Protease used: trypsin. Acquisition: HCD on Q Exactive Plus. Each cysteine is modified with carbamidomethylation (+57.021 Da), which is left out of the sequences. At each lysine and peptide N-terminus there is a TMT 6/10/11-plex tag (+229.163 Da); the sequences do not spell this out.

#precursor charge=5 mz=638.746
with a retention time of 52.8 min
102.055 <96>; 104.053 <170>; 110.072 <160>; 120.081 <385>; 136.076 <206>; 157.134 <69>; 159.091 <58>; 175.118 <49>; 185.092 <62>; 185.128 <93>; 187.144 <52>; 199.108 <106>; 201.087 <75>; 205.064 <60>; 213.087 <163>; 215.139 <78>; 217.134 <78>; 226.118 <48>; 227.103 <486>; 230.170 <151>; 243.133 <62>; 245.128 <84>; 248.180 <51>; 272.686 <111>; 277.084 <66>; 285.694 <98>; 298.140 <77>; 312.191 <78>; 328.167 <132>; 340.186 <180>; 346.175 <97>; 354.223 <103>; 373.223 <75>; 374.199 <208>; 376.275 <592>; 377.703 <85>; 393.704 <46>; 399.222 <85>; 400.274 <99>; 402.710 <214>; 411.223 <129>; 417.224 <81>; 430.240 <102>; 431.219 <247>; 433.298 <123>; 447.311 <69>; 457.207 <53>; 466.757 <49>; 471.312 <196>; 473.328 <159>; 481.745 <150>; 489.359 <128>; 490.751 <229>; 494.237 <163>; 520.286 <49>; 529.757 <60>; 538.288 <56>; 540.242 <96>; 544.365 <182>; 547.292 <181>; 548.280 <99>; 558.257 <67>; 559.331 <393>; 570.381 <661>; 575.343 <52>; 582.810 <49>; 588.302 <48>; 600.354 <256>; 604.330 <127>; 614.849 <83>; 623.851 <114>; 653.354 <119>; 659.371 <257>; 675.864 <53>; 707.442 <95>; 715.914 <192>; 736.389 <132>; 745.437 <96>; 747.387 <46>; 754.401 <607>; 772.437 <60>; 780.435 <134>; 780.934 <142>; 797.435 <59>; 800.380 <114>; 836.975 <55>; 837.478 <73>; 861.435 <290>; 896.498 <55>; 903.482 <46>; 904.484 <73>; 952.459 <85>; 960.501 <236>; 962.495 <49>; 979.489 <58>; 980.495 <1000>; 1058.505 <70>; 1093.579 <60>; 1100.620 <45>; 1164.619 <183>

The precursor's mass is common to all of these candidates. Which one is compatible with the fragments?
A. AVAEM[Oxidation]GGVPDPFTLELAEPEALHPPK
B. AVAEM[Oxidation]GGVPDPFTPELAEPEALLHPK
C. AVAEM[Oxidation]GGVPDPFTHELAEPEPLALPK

Selected: A, AVAEM[Oxidation]GGVPDPFTLELAEPEALHPPK. Matches among the b and y ions: 19 for A, 9 for B and 9 for C.

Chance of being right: 0.99
Labelled peaks:
Imm-E: 102.055
Imm-M: 104.053
Imm-H: 110.072
Imm-F: 120.081
intact tag: 230.170
y3^2+: 285.694
internal-AEP: 298.140
internal-PFT-H2O: 328.167
internal-PFT: 346.175
y4^2+: 354.223
y8^3+: 373.223
y1: 376.275
b2: 400.274
internal-LAEP: 411.223
internal-PDPF: 457.207
b3: 471.312
y2: 473.328
internal-PEALH: 548.280
internal-PDPFT: 558.257
y8^2+: 559.331
y3: 570.381
internal-PFTLE: 588.302
b4: 600.354
y9-H2O^2+: 614.849
y9^2+: 623.851
y10^2+: 659.371
y4: 707.442
y11^2+: 715.914
b5: 747.387
y12^2+: 780.435
y12^2+ M+1: 780.934
b7-CH4SO: 797.435
y13^2+: 836.975
y13^2+ M+1: 837.478
b7: 861.435
b8-CH4SO: 896.498
b8: 960.501
y8-NH3: 1100.620